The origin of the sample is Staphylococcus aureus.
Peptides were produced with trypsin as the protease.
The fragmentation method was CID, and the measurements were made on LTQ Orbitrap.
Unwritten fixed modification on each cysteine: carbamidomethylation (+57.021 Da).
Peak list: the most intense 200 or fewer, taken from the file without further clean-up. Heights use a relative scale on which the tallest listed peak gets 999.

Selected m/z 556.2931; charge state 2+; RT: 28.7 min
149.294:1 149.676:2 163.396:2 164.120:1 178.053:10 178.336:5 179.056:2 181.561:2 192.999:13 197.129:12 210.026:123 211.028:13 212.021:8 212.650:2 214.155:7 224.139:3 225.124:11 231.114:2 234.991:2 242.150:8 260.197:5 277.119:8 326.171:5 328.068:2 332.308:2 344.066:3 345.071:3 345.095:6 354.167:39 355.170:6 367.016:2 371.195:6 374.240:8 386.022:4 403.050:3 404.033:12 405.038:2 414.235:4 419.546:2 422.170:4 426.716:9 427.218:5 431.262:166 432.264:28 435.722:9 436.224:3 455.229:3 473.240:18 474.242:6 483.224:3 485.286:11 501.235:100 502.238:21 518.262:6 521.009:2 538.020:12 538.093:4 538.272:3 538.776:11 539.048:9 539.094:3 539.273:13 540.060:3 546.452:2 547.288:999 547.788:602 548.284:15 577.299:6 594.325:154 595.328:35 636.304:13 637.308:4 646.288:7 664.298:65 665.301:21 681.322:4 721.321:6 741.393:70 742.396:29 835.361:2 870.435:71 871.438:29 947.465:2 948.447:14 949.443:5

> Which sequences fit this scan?
QIEFYGNLK - very strong

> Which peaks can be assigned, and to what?
prec-H2O²⁺ 547.288 | prec-H2O²⁺+i 547.788 | y4 431.262 | y5 594.325 | b4-NH3 501.235 | y7 870.435 | y6 741.393 | b5-NH3 664.298 | b3-NH3 354.167 | y5+i 595.328 | y6+i 742.396 | y7+i 871.438 | y4+i 432.264 | b4-NH3+i 502.238 | b5-NH3+i 665.301 | b8-NH3 948.447 | b2-NH3 225.124 | y7-H2O²⁺ 426.716 | y7²⁺ 435.722 | b2 242.150 | int EF 277.119 | y3 374.240 | a2 214.155 | b6-NH3 721.321 | b4 518.262 | b3-NH3+i 355.170 | y5-NH3 577.299 | b3 371.195 | y2 260.197 | b8-NH3+i 949.443 | y7-H2O²⁺+i 427.218 | y4-NH3 414.235 | b5 681.322 | b2-H2O 224.139 | y7²⁺+i 436.224 | b7-NH3 835.361 | b8-H2O 947.465

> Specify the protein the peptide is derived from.
Accessory gene regulator protein A (agrA, P0A0I7), residues 179 to 187 (other genes whose proteins hold it: 4).